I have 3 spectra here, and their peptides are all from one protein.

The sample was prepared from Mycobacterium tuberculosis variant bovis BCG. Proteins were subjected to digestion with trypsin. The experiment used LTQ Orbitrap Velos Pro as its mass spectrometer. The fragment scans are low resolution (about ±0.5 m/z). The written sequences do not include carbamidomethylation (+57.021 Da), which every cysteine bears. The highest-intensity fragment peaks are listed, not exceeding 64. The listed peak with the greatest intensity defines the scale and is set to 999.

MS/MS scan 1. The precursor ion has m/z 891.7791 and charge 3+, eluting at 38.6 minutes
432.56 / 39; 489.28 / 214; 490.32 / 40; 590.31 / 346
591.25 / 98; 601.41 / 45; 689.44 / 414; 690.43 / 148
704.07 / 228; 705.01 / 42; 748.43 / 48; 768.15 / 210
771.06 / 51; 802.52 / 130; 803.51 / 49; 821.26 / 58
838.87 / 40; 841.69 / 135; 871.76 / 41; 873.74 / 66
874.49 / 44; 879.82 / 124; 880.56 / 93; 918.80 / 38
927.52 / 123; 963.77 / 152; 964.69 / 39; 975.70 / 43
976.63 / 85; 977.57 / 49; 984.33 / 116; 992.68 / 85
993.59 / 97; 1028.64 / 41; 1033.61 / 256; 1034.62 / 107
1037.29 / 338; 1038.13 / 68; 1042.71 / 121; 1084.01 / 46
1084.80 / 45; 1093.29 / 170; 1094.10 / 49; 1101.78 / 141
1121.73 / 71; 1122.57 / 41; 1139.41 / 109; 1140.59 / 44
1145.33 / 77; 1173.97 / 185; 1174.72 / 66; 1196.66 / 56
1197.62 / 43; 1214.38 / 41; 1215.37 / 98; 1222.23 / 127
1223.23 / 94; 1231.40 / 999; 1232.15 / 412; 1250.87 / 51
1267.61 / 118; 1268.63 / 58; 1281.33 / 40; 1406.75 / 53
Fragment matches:
| m/z | ion |
|---|---|
| 489.28 | y4 |
| 590.31 | y5 |
| 689.44 | y6 |
| 802.52 | y7 |
| 976.63 | y9 |
| 1033.61 | y10 |
| 1196.66 | y11 |
| 1406.75 | y13 |
| 704.07 | y13^2+ |
| 768.15 | y14^2+ |
| 841.69 | y15^2+ |
| 963.77 | y17^2+ |
| 1037.29 | y18^2+ |
| 1101.78 | y19^2+ |
| 1145.33 | y20^2+ |
| 1173.97 | y21^2+ |
| 1231.40 | y22^2+ |
| 601.41 | b6 |
| 748.43 | b7 |
| 1139.41 | b10 |
| 1267.61 | b11 |
| 1042.71 | b19^2+ |
| 1093.29 | b20^2+ |
| 1121.73 | b21^2+ |
| 1222.23 | y22-18^2+ |
| 927.52 | b17-18^2+ |
| 490.32 | y4 13C |
| 591.25 | y5 13C |
| 690.43 | y6 13C |
| 803.51 | y7 13C |
| 977.57 | y9 13C |
| 1034.62 | y10 13C |
| 1140.59 | b10 13C |
| 1197.62 | y11 13C |
| 1268.63 | b11 13C |
Match: IVDGSEFDEFKPLYGSSLVTGWAR - firm

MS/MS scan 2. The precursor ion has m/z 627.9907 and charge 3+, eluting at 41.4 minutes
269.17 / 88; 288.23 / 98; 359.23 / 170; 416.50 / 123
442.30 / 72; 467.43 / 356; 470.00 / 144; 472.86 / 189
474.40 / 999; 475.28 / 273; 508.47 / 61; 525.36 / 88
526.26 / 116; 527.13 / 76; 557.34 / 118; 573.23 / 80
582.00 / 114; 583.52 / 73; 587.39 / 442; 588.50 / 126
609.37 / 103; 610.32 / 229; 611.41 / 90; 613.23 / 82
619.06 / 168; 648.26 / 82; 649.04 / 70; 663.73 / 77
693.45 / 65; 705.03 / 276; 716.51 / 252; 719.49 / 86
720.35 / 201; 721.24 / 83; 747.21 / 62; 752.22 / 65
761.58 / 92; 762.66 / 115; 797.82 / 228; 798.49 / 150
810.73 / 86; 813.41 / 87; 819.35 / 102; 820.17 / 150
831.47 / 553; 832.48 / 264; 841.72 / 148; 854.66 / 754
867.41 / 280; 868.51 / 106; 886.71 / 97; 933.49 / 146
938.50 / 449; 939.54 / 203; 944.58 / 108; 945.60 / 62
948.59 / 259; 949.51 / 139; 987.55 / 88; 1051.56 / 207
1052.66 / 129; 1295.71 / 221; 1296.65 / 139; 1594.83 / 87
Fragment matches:
| m/z | ion |
|---|---|
| 288.23 | y2 |
| 359.23 | y3 |
| 474.40 | y4 |
| 587.39 | y5 |
| 716.51 | y6 |
| 831.47 | y7 |
| 416.50 | y7^2+ |
| 944.58 | y8 |
| 472.86 | y8^2+ |
| 508.47 | y9^2+ |
| 582.00 | y10^2+ |
| 663.73 | y11^2+ |
| 841.72 | y15^2+ |
| 442.30 | b5 |
| 557.34 | b6 |
| 720.35 | b7 |
| 867.41 | b8 |
| 938.50 | b9 |
| 470.00 | b9^2+ |
| 1051.56 | b10 |
| 526.26 | b10^2+ |
| 1295.71 | b12 |
| 648.26 | b12^2+ |
| 705.03 | b13^2+ |
| 762.66 | b14^2+ |
| 1594.83 | b15 |
| 797.82 | b15^2+ |
| 854.66 | b16^2+ |
| 813.41 | y7-18 or y14^2+ |
| 475.28 | y4 13C |
| 588.50 | y5 13C |
| 721.24 | b7 13C |
| 832.48 | y7 13C |
| 868.51 | b8 13C |
| 939.54 | b9 13C |
| 945.60 | y8 13C |
| 1052.66 | b10 13C |
| 1296.65 | b12 13C |
Match: ISGLADYFALDELDAIR - firm

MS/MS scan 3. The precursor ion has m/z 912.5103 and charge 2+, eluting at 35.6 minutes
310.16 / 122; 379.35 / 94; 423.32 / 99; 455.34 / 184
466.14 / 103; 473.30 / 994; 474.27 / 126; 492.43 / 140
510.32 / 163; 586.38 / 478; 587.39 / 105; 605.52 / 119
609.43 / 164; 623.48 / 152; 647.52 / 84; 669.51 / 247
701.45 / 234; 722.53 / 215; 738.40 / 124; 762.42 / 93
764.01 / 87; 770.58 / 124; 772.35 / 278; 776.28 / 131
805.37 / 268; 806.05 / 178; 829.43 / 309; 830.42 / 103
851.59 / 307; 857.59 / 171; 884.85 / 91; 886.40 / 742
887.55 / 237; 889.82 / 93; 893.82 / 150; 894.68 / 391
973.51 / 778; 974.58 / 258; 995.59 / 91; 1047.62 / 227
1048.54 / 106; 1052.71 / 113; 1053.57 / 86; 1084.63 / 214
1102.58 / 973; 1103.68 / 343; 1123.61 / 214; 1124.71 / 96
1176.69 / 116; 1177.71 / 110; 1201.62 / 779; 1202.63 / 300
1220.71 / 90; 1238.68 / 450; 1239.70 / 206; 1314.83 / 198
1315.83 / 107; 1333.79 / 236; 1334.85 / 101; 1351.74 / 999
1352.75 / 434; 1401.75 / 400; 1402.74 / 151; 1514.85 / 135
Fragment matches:
| m/z | ion |
|---|---|
| 473.30 | y4 |
| 586.38 | y5 |
| 701.45 | y6 |
| 772.35 | y7 |
| 829.43 | y8 |
| 886.40 | y9 |
| 973.51 | y10 |
| 1102.58 | y11 |
| 1201.62 | y12 |
| 1314.83 | y13 |
| 1401.75 | y14 |
| 1514.85 | y15 |
| 310.16 | b3 |
| 423.32 | b4 |
| 510.32 | b5 |
| 623.48 | b6 |
| 722.53 | b7 |
| 851.59 | b8 |
| 995.59 | b10 |
| 1052.71 | b11 |
| 1123.61 | b12 |
| 1238.68 | b13 |
| 1351.74 | b14 |
| 455.34 | y4-18 |
| 492.43 | b5-18 |
| 1220.71 | b13-18 |
| 1333.79 | b14-18 |
| 474.27 | y4 13C |
| 587.39 | y5 13C |
| 830.42 | y8 13C |
| 887.55 | y9 13C |
| 974.58 | y10 13C |
| 1053.57 | b11 13C |
| 1103.68 | y11 13C |
| 1124.71 | b12 13C |
| 1202.63 | y12 13C |
| 1239.70 | b13 13C |
| 1315.83 | y13 13C |
| 1334.85 | b14-18 13C |
| 1352.75 | b14 13C |
| 1402.74 | y14 13C |
Match: LPVISLVESGGADLPTQK - firm

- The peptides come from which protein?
  Probable biotin-dependent acyl-coenzyme A carboxylase beta2 subunit (accD2, O86318).

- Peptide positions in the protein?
  LPVISLVESGGADLPTQK (133-150), ISGLADYFALDELDAIR (234-250), IVDGSEFDEFKPLYGSSLVTGWAR (302-325).

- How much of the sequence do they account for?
  Sequence coverage: 59/529 residues, 11%.